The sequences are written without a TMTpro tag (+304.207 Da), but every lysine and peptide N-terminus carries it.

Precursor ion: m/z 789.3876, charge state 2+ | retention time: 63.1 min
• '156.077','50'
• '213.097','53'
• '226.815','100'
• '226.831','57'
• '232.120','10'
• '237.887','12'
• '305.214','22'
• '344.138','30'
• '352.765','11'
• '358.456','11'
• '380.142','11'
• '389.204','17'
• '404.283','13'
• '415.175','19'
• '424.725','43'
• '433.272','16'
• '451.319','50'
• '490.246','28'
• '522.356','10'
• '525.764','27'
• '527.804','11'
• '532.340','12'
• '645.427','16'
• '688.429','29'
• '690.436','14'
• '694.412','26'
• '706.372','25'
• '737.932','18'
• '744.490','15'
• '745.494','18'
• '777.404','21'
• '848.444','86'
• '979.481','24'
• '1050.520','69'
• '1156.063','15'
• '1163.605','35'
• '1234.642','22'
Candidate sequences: {"QGTDAAMALAMGH": "99%"}
Molecular formula: C59[13C]7H109N17[15N]2O21S2 | Matched intensity: 45% | Backbone bonds with an ion: 10 of 12 | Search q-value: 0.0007 | Measured neutral mass: 1576.761 Da | Peptide ends: one end was not made by the enzyme | Order taken from the database: G2-D4
What each peak is: 156.077 y1, 213.097 y2, 305.214 tag ion, 344.138 y3, 415.175 y4, 433.272 b1, 706.372 b4, 777.404 b5, 848.444 b6, 979.481 b7, 1050.520 b8, 1163.605 b9, 1234.642 b10

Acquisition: Proteins were digested with trypsin. Instrument = Orbitrap Fusion Lumos.